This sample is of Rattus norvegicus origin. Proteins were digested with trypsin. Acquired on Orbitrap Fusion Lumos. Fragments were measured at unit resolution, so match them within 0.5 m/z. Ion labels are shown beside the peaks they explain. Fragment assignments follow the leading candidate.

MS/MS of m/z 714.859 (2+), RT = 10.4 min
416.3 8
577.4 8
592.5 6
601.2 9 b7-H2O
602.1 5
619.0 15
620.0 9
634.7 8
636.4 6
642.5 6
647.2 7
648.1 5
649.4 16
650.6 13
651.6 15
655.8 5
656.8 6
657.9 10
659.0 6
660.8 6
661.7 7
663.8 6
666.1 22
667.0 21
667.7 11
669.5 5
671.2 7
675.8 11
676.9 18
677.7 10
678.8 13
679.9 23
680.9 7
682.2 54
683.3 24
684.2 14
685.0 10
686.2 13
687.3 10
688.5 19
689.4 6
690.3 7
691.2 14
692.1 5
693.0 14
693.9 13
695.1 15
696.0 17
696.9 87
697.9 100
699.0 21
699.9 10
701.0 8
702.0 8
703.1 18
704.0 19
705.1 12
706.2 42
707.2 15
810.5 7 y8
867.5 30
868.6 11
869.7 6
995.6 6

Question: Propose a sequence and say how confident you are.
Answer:
#1 AGFGTKGSSSSVTSR: 99%

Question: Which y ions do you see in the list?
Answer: y8.

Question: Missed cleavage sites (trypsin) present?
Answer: n = 1; after K6.

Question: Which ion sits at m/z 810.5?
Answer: The peak at m/z 810.5 is the ion y8, which here means the last 8 residues (SSSSVTSR), charge 1+.